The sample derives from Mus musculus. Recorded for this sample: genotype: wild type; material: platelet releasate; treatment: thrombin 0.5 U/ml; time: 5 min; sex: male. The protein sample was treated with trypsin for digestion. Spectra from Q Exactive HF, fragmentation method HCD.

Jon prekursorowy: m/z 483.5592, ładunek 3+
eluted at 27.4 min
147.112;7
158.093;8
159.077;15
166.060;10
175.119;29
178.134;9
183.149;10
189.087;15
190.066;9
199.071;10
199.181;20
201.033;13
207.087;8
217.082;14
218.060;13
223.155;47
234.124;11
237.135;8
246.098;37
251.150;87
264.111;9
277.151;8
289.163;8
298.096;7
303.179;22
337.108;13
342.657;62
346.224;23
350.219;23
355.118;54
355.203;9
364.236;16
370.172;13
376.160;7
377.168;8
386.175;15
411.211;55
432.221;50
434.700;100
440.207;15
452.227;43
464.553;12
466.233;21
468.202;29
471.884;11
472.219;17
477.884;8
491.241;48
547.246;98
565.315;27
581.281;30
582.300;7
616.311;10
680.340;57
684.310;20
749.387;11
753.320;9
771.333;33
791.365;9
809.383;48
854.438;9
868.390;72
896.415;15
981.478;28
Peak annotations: 158.093 [y1-NH3]; 175.119 [y1]; 190.066 [a2]; 218.060 [b2]; 223.155 [int HI-CO]; 251.150 [int HI]; 298.096 [int C(cam)H]; 303.179 [y3]; 337.108 [b3-H2O]; 342.657 [y6^2]; 355.118 [b3]; 364.236 [int HIL]; 377.168 [y7-H2O^2]; 386.175 [y7^2]; 411.211 [y11^3]; 432.221 [y4]; 434.700 [y8^2]; 440.207 [a4]; 464.553 [y12^3]; 468.202 [b4]; 477.884 [prec-NH3^3]; 491.241 [y9^2]; 547.246 [y5]; 581.281 [b5]; 616.311 [y11^2]; 684.310 [y6]; 753.320 [y7-H2O]; 771.333 [y7]; 868.390 [y8]; 981.478 [y9]
Interpretation: GC(cam)HILPSHDEGAR, 0.99
Modifications: carbamidomethylation on C2
Elemental formula: C59H93N21O20S
Calculated mass: 1447.6626 Da
Precursor mass error: -4.7 ppm
Taxon: Mus musculus
Probable co-eluting peptide: ASEDIYNR, charge 2, m/z 484.23; its peaks: 159.077 [b2]; 289.163 [y2]; 452.227 [y3]; 680.340 [y5]; 809.383 [y6]; 896.415 [y7]